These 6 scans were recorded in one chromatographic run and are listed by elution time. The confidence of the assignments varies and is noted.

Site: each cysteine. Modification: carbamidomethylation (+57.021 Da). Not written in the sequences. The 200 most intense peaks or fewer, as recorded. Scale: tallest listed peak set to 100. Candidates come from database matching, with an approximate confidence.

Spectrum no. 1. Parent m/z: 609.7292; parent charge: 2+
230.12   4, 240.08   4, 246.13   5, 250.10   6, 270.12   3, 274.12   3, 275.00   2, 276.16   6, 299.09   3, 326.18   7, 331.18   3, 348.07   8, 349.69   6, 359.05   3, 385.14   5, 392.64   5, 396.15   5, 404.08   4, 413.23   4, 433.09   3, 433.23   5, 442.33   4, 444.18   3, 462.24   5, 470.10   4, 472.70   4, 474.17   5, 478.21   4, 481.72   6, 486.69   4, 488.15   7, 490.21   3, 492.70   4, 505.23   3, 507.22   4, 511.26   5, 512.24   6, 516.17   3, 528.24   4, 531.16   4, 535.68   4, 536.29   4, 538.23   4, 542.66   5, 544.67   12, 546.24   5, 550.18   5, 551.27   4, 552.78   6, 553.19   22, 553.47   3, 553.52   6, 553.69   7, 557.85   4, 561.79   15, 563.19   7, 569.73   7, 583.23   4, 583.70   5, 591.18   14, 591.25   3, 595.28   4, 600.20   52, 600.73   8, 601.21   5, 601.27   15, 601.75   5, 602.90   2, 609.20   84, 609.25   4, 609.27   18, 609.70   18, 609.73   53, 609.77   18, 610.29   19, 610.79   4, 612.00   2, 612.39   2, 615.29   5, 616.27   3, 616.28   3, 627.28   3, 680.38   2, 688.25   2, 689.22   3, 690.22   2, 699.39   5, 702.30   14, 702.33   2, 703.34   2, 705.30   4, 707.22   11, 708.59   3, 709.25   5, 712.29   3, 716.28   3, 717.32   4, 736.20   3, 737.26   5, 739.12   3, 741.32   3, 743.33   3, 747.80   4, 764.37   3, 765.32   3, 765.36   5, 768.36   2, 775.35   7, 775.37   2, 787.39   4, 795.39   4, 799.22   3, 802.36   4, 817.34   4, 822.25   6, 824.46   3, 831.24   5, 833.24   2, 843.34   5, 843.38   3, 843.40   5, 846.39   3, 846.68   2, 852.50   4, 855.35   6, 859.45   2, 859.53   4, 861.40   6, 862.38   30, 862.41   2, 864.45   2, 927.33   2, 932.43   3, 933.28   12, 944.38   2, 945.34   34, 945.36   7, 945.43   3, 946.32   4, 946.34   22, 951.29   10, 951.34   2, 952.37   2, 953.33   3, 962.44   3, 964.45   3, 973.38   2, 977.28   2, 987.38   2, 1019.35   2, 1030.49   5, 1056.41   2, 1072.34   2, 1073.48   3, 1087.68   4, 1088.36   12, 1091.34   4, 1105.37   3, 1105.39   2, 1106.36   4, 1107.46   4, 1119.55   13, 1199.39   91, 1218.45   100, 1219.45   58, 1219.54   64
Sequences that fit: {"LCY(ph)SSDHEK": 0.90}
Monoisotopic mass: 1217.4424 Da; Precursor mass error: +1.2 ppm; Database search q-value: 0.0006; Order not shown by the fragments: D6-H7
Assigned peaks:
246.13,a2+
274.12,b2+
276.16,y2+
528.24,y4+
544.67,y8-NH3++
553.19,y8++
553.69,y8++ iso1
600.73,parent-H2O++
601.21,parent-NH3++
609.73,parent++
702.30,y6+
927.33,y7-H2O+
945.34,y7+
1072.34,b8+
1105.37,y8+
1218.45,parent+
1219.45,parent+ iso1

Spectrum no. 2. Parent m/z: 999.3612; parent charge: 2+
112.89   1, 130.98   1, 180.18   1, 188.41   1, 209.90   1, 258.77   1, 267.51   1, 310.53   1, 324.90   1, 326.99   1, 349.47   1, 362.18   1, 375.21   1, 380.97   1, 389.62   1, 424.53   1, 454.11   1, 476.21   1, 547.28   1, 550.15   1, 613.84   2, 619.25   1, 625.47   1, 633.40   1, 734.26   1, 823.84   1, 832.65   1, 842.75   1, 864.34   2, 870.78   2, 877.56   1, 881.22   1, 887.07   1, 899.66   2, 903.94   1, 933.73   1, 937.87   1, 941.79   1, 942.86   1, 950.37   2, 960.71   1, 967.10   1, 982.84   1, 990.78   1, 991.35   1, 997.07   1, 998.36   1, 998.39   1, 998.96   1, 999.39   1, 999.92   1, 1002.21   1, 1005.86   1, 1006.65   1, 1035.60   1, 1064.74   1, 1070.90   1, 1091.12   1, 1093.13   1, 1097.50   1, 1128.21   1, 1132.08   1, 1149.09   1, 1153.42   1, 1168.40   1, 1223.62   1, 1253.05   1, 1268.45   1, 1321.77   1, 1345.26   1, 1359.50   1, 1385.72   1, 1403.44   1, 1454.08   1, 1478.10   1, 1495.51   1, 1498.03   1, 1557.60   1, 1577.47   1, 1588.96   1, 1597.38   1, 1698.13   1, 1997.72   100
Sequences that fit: {"YYSHVDY(ph)RDY(ph)DEGR": 0.15, "YY(ph)SHVDY(ph)RDYDEGR": 0.10, "YY(ph)SHVDYRDY(ph)DEGR": 0.10, "YYS(ph)HVDY(ph)RDYDEGR": 0.10, "another sequence or form": 0.55}
Same sequence; the site is what is uncertain.
Assigned peaks (first sequence):
476.21,y4+
950.37,parent-H3PO4++
1997.72,parent+

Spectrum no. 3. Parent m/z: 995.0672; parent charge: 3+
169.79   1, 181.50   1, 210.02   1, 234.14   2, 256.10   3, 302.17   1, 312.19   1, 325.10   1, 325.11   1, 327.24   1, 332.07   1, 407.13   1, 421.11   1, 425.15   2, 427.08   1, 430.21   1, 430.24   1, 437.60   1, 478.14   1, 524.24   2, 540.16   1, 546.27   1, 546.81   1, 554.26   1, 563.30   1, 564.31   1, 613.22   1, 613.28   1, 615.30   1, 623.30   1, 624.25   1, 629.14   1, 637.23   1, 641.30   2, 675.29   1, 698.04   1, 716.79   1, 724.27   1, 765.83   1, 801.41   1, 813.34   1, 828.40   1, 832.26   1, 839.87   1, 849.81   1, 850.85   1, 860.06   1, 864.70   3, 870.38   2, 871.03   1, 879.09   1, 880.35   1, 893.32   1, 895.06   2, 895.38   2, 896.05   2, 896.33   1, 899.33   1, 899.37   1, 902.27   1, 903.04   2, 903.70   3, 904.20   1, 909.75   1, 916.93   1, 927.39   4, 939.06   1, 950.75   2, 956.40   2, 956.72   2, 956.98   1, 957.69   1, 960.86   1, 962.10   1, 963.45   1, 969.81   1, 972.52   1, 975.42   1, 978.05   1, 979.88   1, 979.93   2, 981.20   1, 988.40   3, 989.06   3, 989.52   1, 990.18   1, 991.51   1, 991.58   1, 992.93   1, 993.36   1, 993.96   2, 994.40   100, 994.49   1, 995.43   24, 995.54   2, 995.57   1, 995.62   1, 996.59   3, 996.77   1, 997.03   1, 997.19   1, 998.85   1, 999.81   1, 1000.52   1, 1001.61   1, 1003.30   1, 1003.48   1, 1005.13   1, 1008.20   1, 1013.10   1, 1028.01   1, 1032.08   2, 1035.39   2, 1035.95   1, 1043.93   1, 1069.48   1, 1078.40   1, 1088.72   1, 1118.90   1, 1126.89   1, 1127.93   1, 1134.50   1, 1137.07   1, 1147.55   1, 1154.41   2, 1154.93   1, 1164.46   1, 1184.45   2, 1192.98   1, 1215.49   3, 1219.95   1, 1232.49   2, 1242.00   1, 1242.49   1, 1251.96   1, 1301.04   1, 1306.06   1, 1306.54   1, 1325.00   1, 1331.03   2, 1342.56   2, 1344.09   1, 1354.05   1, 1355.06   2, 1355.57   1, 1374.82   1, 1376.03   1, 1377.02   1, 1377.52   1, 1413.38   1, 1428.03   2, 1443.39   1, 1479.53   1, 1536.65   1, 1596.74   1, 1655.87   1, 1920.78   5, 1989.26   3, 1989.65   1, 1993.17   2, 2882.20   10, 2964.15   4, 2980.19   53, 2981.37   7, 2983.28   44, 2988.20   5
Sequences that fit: {"YCTETSGVHGDS(ph)PYGSGTMDTHSLESK": 0.60, "YCTETSGVHGDSPYGS(ph)GTMDTHSLESK": 0.15, "YCTETSGVHGDSPYGSGT(ph)MDTHSLESK": 0.10, "YCTETSGVHGDSPY(ph)GSGTMDTHSLESK": 0.05}
Same sequence; the site is what is uncertain.
Assigned peaks (first sequence):
234.14,y2+
425.15,b3+
524.24,y9++
546.27,y5-NH3+
563.30,y5+
564.31,y5+ iso1
637.23,b5-H2O+
675.29,y13++
801.41,y7+
839.87,y16-H3PO4++
880.35,b8-H2O+
989.06,parent-H2O+++
1215.49,y23++

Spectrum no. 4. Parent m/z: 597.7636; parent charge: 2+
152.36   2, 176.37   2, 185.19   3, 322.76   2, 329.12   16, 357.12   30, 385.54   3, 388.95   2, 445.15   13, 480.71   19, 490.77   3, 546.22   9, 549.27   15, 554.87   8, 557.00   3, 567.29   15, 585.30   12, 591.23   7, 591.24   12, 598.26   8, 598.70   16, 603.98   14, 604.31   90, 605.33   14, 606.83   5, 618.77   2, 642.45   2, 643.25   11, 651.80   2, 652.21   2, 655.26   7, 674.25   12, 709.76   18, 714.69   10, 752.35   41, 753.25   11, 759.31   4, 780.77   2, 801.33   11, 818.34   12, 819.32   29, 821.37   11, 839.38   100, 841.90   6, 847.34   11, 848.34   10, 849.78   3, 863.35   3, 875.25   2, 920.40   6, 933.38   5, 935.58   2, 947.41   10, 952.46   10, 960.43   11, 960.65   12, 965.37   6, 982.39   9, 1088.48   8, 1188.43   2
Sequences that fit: {"SFLY(ph)PGSSTR": 0.75, "another sequence or form": 0.25}
Assigned peaks:
480.71,y8++
591.23,b4+
604.31,y6+
847.34,y7+
848.34,y7+ iso1
960.43,y8+

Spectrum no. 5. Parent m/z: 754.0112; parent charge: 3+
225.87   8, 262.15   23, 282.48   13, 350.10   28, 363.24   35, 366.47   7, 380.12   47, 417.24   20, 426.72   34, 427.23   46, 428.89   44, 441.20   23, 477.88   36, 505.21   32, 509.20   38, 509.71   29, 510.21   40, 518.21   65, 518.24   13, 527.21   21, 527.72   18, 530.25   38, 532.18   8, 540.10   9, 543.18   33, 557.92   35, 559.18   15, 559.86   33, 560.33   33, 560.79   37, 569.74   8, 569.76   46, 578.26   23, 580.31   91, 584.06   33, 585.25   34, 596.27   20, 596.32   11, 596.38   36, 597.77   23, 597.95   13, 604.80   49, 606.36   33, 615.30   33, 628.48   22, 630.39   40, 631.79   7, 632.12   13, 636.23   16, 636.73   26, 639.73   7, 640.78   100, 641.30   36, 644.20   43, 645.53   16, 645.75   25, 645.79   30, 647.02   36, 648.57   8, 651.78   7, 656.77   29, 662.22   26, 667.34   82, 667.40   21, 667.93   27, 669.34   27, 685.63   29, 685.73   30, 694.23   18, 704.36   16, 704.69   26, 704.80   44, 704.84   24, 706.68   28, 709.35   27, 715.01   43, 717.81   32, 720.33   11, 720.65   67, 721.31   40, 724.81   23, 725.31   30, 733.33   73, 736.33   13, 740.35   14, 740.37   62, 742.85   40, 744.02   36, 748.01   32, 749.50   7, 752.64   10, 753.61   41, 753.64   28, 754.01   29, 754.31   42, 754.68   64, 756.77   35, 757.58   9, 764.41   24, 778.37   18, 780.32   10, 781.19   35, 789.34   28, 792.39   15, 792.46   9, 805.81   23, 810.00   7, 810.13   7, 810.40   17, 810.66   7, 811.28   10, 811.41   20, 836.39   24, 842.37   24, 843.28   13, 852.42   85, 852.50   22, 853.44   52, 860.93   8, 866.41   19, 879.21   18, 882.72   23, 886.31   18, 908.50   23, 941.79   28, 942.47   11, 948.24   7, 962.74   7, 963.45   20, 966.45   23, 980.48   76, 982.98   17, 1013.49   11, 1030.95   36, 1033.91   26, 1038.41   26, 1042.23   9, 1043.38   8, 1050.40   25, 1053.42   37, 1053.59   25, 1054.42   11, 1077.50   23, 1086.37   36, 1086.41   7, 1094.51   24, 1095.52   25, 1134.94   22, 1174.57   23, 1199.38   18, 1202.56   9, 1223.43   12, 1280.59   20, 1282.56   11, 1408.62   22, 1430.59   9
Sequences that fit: {"LHDETLTY(ph)LNQGQSYEIR": 0.99}
Monoisotopic mass: 2259.0209 Da; Precursor mass error: -4.0 ppm; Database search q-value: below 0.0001; Order not shown by the fragments: L1-T5, E16-R18
Assigned peaks:
417.24,y3+
426.72,y7++
518.21,b8-H2O++
527.21,b8++
578.26,b5-H2O+
580.31,y4+
596.27,b5+
640.78,b10++
667.34,y5+
704.80,b11++
709.35,b6+
724.81,b12-NH3++
725.31,b12-NH3++ iso1
733.33,b12++
748.01,parent-H2O+++
754.01,parent+++
778.37,y6-NH3+
792.39,b7-H2O+
810.40,b7+
852.42,y7+
963.45,y8-NH3+
980.48,y8+
1053.42,b8+
1054.42,b8+ iso1
1077.50,y9-NH3+
1094.51,y9+
1095.52,y9+ iso1
1408.62,b11+

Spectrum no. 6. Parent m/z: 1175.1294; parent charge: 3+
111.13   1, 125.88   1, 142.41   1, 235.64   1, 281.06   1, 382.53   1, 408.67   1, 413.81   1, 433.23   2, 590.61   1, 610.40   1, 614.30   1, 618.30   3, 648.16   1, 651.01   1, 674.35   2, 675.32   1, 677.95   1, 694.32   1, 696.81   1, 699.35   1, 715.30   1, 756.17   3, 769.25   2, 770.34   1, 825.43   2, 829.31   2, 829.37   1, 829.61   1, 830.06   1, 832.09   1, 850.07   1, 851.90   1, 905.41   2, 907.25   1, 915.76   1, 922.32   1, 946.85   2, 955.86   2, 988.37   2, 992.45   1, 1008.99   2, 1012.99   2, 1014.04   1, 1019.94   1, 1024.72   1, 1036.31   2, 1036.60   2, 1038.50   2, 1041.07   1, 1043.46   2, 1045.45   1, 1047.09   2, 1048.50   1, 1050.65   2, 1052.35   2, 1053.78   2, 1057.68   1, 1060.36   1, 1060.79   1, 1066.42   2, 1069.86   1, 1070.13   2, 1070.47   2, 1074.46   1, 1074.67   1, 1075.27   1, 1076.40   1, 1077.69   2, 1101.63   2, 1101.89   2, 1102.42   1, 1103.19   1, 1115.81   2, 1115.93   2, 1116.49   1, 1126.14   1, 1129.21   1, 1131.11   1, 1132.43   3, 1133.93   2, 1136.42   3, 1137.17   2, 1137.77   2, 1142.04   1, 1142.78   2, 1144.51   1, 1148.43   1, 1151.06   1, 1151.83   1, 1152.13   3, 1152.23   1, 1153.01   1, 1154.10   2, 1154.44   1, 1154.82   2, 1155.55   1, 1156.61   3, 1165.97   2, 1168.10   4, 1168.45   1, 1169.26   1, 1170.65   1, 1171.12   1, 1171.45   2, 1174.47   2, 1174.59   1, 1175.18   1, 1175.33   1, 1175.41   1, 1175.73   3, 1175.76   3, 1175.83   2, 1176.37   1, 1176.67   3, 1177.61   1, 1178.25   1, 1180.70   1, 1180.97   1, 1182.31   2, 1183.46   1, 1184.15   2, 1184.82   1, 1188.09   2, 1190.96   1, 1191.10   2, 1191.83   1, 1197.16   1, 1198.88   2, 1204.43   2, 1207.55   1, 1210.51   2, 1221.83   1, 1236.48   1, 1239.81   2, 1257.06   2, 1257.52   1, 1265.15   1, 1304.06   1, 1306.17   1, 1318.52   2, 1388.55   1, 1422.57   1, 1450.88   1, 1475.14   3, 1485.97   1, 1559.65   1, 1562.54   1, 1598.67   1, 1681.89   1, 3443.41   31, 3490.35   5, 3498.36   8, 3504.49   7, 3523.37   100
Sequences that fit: {"RGS(ph)DASDFDLLETQSACSDTSESS(ph)AAGGQGNSR": 0.10, "RGS(ph)DASDFDLLETQSACSDTSES(ph)SAAGGQGNSR": 0.10, "RGSDAS(ph)DFDLLETQSACSDTSESS(ph)AAGGQGNSR": 0.10, "RGSDAS(ph)DFDLLETQSACSDTSES(ph)SAAGGQGNSR": 0.05, "another sequence or form": 0.65}
Same sequence; the site is what is uncertain.
Assigned peaks (first sequence):
618.30,y6+
675.32,y7+
769.25,b7+
1133.93,y22++
1257.52,b11+
1388.55,y14+
1598.67,b14-NH3+
3523.37,parent+

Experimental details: The analysed material came from Homo sapiens. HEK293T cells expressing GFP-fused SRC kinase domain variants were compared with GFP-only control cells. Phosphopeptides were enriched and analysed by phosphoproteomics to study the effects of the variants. Recorded for this sample: strain: HEK293T; material: cell lysate; extract: TiO2 phosphopeptide enrichment. The proteins were cleaved with trypsin.